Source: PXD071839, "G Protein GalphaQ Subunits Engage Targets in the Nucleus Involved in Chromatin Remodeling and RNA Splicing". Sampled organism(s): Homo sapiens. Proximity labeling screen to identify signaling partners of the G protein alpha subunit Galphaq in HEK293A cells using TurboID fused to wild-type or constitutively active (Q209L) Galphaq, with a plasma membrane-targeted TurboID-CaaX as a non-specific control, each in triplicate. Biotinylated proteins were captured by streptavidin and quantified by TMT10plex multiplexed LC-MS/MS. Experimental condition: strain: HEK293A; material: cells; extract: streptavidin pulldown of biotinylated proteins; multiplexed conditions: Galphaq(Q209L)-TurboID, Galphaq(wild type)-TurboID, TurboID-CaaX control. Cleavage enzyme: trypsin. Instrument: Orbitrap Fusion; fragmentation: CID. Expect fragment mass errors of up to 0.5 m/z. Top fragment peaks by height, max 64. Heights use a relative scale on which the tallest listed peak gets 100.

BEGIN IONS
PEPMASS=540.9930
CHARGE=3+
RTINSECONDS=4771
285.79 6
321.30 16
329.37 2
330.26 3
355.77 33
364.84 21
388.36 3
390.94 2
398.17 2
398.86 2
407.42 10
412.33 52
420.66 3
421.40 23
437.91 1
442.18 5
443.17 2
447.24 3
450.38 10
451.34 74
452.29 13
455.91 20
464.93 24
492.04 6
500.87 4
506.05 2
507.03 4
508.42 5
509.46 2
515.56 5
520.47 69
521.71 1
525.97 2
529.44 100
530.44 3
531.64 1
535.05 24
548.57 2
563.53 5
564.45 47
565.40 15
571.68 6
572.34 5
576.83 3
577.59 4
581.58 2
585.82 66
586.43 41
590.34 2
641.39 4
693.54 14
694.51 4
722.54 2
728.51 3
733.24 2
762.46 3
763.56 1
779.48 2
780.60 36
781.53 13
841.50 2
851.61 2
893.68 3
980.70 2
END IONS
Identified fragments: y1 = 451.34; y2 = 564.45; y3 = 693.54; y4 = 780.60; y5 = 893.68; y6 = 980.70; y8^2 = 590.34; b1 = 442.18; b2^2 = 285.79; b3 = 641.39; b3^2 = 321.30; b4 = 728.51; b4^2 = 364.84; b5 = 841.50; b5^2 = 421.40; b6^2 = 464.93; b7^2 = 529.44; b8^2 = 585.82; b4-H2O^2 = 355.77; b5-H2O^2 = 412.33; b6-H2O^2 = 455.91; b7-H2O^2 = 520.47; p-H2O^3 = 535.05; b1 13C = 443.17; y1 13C = 452.29; y2 13C = 565.40; y3 13C = 694.51; y4 13C = 781.53
Sequences that fit:
1) (tmtpro)-HQASISELK(tmtpro) (firm)
PTMs: a TMTpro tag on the N-terminus and a TMTpro tag on K9
Formula: C59[13C]14H123N15[15N]4O21
Calculated mass: 1619.9492 Da
Precursor error: +4.9 ppm
Matched intensity: 82%
Bond coverage: 8 of 8
Protein: Band 4.1-like protein 2 (EPB41L2, O43491)
Position in protein: 644-652
Species: Homo sapiens
Measured neutral mass: 1619.957 Da